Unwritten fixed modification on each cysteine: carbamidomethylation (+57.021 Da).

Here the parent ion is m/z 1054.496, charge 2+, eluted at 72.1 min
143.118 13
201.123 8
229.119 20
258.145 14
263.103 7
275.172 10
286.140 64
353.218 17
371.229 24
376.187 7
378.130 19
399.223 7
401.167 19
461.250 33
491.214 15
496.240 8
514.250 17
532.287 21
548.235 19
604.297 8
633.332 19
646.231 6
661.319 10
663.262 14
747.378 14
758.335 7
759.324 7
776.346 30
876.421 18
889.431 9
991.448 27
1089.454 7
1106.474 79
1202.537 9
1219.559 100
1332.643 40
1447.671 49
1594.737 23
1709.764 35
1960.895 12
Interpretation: LDGIDFDIIDDENTAWQK (0.99)
Molecular formula: C93H138N22O34 | Monoisotopic mass: 2106.9746 Da | Explained intensity: 89% | Bond coverage: 15 of 17 | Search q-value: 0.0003 | Residues whose order the peaks leave open: L1-D2, Q17-K18
Peak identities: a2 (201.12), b2 (229.12), a3 (258.15), int. DF (263.10), y2 (275.17), b3 (286.14), a4 (371.23), int. IDF (376.19), int. DFD (378.13), b4 (399.22), int. DGID (401.17), y3 (461.25), int. IDFD (491.21), b5-H2O (496.24), b5 (514.25), y4 (532.29), y5 (633.33), b6 (661.32), y6 (747.38), b7-H2O (758.34), b7 (776.35), y7 (876.42), b8 (889.43), y8 (991.45), y9-NH3 (1089.45), y9 (1106.47), y10-NH3 (1202.54), y10 (1219.56), y11 (1332.64), y12 (1447.67), y13 (1594.74), y14 (1709.76)

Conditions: The protease used was trypsin. The mass spectrometer was Orbitrap Exploris 480.